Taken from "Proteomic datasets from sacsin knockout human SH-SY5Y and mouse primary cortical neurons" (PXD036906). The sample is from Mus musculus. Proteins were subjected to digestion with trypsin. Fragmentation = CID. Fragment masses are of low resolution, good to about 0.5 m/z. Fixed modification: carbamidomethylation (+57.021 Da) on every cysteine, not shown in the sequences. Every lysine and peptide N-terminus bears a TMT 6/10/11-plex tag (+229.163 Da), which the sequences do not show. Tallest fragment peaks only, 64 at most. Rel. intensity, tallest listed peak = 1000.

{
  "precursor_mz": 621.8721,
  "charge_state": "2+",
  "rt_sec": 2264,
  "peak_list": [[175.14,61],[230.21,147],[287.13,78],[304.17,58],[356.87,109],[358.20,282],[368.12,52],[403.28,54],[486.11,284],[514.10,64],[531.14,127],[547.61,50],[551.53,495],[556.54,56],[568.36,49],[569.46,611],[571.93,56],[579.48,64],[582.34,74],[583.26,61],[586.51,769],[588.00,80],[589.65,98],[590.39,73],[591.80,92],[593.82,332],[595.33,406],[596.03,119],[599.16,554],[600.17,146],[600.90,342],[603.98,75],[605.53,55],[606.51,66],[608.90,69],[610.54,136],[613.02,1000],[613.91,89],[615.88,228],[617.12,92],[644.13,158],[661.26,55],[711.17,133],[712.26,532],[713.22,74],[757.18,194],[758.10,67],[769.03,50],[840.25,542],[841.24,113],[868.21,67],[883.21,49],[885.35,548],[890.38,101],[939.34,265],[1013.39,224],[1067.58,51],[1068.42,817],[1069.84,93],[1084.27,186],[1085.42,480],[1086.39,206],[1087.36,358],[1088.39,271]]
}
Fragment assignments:
y2+	304.17
y4+	531.14
y5+	644.13
y6+	757.18
y7+	885.35
b1+	358.20
b2+	486.11
b3+	599.16
b4+	712.26
b5+	840.25
b6+	939.34
b7+	1068.42
y4-NH3+	514.10
y7-NH3+	868.21
prec-H2O++	613.02
b3+ iso1	600.17
b4+ iso1	713.22
y6+ iso1	758.10
b5+ iso1	841.24
Call: QQLIQVER
Confidence: 99%
PTMs: only the fixed ones; Formula: C51[13C]4H96N15[15N]O16; Theoretical neutral mass: 1241.7295 Da; Explained intensity: 44%; Bond coverage: 7 of 7; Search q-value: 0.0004; Protein: Protein bicaudal D homolog 1 (Bicd1, Q8BR07); Organism: Mus musculus; Measured neutral mass: 1241.730 Da